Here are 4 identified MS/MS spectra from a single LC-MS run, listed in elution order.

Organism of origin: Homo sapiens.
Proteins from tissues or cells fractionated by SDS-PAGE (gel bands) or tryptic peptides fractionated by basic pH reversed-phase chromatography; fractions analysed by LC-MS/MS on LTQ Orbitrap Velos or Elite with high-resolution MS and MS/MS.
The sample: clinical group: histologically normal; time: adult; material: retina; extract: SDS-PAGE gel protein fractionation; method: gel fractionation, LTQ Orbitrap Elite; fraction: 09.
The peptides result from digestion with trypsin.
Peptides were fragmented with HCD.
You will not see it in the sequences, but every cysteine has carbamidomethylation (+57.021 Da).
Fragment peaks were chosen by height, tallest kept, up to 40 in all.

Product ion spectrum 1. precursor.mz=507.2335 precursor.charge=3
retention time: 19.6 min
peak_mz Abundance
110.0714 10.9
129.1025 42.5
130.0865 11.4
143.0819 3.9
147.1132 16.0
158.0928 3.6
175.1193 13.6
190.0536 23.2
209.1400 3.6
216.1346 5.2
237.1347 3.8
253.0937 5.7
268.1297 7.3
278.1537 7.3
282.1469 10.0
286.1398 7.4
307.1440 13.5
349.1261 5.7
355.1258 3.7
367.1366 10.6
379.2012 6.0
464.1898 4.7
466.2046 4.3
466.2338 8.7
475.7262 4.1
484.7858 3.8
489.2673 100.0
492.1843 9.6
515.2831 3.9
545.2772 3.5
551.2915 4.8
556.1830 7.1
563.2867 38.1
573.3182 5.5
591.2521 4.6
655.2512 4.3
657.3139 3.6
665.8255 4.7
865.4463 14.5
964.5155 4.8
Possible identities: {"(+43.01)-M(+15.99)NNHVSSKPSTMK": "90%"}
Theoretical neutral mass: 1518.6919 Da
Mass error: -8.7 ppm
Bonds covered: 8 of 12
From protein: Fatty acid CoA ligase Acsl3 (ACSL3, O95573)
Protein's organism: Homo sapiens
Explained peaks: 147.1132 y1, 278.1537 y2, 379.2012 y3, 466.2338 y4, 563.2867 y5, 282.1469 y5²⁺, 865.4463 y8, 964.5155 y9, 551.2915 y10²⁺, 129.1025 y1-H2O, 130.0865 y1-NH3, 545.2772 y5-H2O, 268.1297 int. PST-H2O, 286.1398 int. PST, 110.0714 immonium H

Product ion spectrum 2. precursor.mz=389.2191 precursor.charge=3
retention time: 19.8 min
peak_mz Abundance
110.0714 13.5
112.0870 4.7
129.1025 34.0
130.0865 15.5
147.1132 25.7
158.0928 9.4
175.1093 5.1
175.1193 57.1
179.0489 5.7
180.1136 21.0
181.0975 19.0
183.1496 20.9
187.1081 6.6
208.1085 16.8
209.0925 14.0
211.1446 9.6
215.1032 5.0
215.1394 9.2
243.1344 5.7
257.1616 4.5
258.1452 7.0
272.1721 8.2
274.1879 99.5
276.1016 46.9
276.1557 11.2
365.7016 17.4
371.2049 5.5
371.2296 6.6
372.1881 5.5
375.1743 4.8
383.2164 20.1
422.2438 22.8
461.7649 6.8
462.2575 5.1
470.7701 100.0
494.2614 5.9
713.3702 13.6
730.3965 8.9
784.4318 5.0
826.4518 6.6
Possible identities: {"QPPLSSQRPR": "99%"}
Theoretical neutral mass: 1164.6364 Da
Mass error: -0.8 ppm
Bonds covered: 5 of 9
From protein: Cytosolic endo-beta-N-acetylglucosaminidase (ENGASE, Q8NFI3)
Protein's organism: Homo sapiens
Explained peaks: 175.1193 y1, 272.1721 y2, 730.3965 y6, 365.7016 y6²⁺, 422.2438 y7²⁺, 470.7701 y8²⁺, 158.0928 y1-NH3, 713.3702 y6-NH3, 826.4518 y7-NH3, 461.7649 y8-H2O²⁺, 462.2575 y8-NH3²⁺, 208.1085 b2-H2O, 209.0925 b2-NH3, 383.2164 prec-H2O³⁺, 183.1496 int. PL-CO, 211.1446 int. PL, 112.0870 immonium R-NH3

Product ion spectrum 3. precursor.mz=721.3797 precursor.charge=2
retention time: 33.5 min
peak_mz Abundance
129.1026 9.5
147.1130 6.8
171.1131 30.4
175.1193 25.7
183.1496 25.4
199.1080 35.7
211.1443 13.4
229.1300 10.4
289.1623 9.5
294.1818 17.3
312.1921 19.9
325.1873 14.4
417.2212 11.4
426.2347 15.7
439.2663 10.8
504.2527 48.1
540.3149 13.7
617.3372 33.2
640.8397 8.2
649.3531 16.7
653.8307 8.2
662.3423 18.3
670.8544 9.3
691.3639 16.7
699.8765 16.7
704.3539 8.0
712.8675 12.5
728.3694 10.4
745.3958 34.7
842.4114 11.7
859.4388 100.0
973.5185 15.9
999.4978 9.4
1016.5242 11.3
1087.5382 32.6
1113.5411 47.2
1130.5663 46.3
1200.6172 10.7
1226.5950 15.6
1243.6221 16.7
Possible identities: {"TPINR(+0.98)NQLSQNR": "99%"}
Theoretical neutral mass: 1440.7433 Da
Mass error: +1.0 ppm
Bonds covered: 11 of 11
From protein: Metastasis-associated protein MTA2 (MTA2, O94776)
Protein's organism: Homo sapiens
Explained peaks: 175.1193 y1, 289.1623 y2, 417.2212 y3, 504.2527 y4, 617.3372 y5, 745.3958 y6, 859.4388 y7, 1016.5242 y8, 1130.5663 y9, 670.8544 y11²⁺, 199.1080 b2, 312.1921 b3, 426.2347 b4, 728.3694 y6-NH3, 842.4114 y7-NH3, 999.4978 y8-NH3, 1113.5411 y9-NH3, 662.3423 y11-NH3²⁺, 294.1818 b3-H2O, 171.1131 a2, 712.8675 prec-NH3²⁺, 183.1496 int. PI-CO, 211.1443 int. PI, 325.1873 int. PIN

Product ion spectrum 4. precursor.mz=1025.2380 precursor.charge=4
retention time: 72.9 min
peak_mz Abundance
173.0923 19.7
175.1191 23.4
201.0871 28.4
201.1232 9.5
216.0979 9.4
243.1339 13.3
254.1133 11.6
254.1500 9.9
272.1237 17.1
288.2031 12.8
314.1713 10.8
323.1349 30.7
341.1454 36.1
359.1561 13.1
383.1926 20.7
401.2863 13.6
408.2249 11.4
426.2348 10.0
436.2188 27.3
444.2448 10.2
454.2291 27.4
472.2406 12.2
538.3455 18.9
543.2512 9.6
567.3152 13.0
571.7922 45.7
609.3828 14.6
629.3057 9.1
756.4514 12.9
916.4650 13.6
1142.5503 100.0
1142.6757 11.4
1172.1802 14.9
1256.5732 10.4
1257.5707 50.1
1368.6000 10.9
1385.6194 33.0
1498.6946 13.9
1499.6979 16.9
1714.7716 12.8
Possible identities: {"EAASLLEAGEERPGEQSQGTQSQGSALQDPECFAHLLR with an M+1 precursor": "90%"}
Theoretical neutral mass: 4095.9192 Da
Bonds covered: 12 of 37
From protein: Menin (MEN1, O00255)
Protein's organism: Homo sapiens
Explained peaks: 175.1191 y1, 288.2031 y2, 401.2863 y3, 538.3455 y4, 609.3828 y5, 756.4514 y6, 571.7922 y9²⁺, 629.3057 y10²⁺, 201.0871 b2, 272.1237 b3, 359.1561 b4, 472.2406 b5, 254.1133 b3-H2O, 341.1454 b4-H2O, 454.2291 b5-H2O, 567.3152 b6-H2O, 173.0923 a2, 444.2448 a5, 201.1232 int. SL, 216.0979 int. QS, 243.1339 int. LE, 314.1713 int. LEA